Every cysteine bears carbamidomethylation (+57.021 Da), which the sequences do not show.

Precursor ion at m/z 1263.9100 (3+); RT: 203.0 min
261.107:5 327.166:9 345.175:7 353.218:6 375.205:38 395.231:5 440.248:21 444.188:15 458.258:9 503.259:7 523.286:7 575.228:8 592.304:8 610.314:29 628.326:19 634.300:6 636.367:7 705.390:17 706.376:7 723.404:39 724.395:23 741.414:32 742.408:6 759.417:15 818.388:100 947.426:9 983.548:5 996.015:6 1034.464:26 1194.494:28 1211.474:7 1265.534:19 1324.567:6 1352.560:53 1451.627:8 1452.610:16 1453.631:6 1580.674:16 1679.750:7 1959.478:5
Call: SSIGLSTIPLSSSECSSFELQQVSACSEPSMQMPK (confidence 0.90)
Formula: C157H257N41O59S4 | Intensity explained: 65% | Bonds covered: 13 of 34 | Source protein: Protein AHNAK2 (AHNAK2, Q8IVF2) | Neutral mass: 3788.708 Da | Order taken from the database: S1-G4, S6-I8, P9-Q22, P29-S30, M33-K35
Ions assigned:
  327.166 b_4-H2O+
  345.175 b_4+
  375.205 y_3+
  440.248 b_5-H2O+
  444.188 int. PSMQ
  458.258 b_5+
  503.259 y_4+
  575.228 int. PSMQM
  628.326 b_7-H2O+
  634.300 y_5+
  741.414 b_8-H2O+
  759.417 b_8+
  818.388 y_7+
  947.426 y_8+
  1034.464 y_9+
  1194.494 y_10+
  1265.534 y_11+
  1352.560 y_12+
  1451.627 y_13+

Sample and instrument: Taxon: Homo sapiens. Experimental condition: material: glioblastoma cell line cells. Which fragmentation method? HCD.